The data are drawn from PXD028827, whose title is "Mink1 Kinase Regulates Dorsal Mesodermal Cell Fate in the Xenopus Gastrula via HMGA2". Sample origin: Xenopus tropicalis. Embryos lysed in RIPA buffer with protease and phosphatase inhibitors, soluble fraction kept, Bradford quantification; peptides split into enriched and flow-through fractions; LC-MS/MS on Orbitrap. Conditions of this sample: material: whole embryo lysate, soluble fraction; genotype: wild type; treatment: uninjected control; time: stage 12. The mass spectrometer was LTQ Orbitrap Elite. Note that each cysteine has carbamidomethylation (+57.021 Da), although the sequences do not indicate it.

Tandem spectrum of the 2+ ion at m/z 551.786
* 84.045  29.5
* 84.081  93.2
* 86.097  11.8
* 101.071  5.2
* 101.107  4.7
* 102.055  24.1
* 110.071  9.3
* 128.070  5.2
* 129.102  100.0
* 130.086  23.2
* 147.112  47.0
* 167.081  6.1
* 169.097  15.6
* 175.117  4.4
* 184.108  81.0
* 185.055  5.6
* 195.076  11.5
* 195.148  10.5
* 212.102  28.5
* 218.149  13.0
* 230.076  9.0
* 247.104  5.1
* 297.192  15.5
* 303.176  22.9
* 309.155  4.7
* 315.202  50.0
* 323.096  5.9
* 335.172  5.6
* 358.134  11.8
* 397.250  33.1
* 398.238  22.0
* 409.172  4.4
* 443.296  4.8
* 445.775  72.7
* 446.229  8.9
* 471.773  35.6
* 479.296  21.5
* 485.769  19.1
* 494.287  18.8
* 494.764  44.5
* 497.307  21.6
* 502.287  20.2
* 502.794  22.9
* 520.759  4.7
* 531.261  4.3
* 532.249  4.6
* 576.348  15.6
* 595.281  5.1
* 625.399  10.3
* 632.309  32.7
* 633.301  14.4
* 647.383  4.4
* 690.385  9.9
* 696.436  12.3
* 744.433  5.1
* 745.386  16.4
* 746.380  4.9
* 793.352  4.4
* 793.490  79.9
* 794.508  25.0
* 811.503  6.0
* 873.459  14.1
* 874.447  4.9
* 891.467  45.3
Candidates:
#1 NPPAKVT(ph)PAK (99%)
Modified residues: phosphorylation on T7
Chemical formula: C46H80N13O16P
Monoisotopic mass: 1101.5584 Da
Bonds covered: 7 of 9
Precursor neutral mass: 1101.557 Da
Residues the ladder does not order: A4-K5, V6-T7
Peak assignments:
* 84.045  29.5 ?
* 84.081  93.2 imm. K-NH3
* 86.097  11.8 ?
* 101.071  5.2 ?
* 101.107  4.7 imm. K
* 102.055  24.1 ?
* 110.071  9.3 ?
* 128.070  5.2 ?
* 129.102  100.0 y1-H2O
* 130.086  23.2 y1-NH3
* 147.112  47.0 y1
* 167.081  6.1 ?
* 169.097  15.6 internal PA
* 175.117  4.4 ?
* 184.108  81.0 a2
* 185.055  5.6 ?
* 195.076  11.5 b2-NH3
* 195.148  10.5 ?
* 212.102  28.5 b2
* 218.149  13.0 y2
* 230.076  9.0 ?
* 247.104  5.1 ?
* 297.192  15.5 y3-H2O
* 303.176  22.9 ?
* 309.155  4.7 b3
* 315.202  50.0 y3
* 323.096  5.9 ?
* 335.172  5.6 ?
* 358.134  11.8 ?
* 397.250  33.1 y8-H3PO4++
* 398.238  22.0 y4-H3PO4
* 409.172  4.4 ?
* 443.296  4.8 ?
* 445.775  72.7 y9-H3PO4++
* 446.229  8.9 ?
* 471.773  35.6 ?
* 479.296  21.5 ?
* 485.769  19.1 ?
* 494.287  18.8 ?
* 494.764  44.5 y9++
* 497.307  21.6 y5-H3PO4
* 502.287  20.2 ?
* 502.794  22.9 prec-H3PO4++
* 520.759  4.7 ?
* 531.261  4.3 ?
* 532.249  4.6 ?
* 576.348  15.6 ?
* 595.281  5.1 y5
* 625.399  10.3 y6-H3PO4
* 632.309  32.7 ?
* 633.301  14.4 ?
* 647.383  4.4 ?
* 690.385  9.9 b7-H3PO4
* 696.436  12.3 y7-H3PO4
* 744.433  5.1 ?
* 745.386  16.4 ?
* 746.380  4.9 ?
* 793.352  4.4 ?
* 793.490  79.9 y8-H3PO4
* 794.508  25.0 ?
* 811.503  6.0 ?
* 873.459  14.1 y8-H2O
* 874.447  4.9 y8-NH3
* 891.467  45.3 y8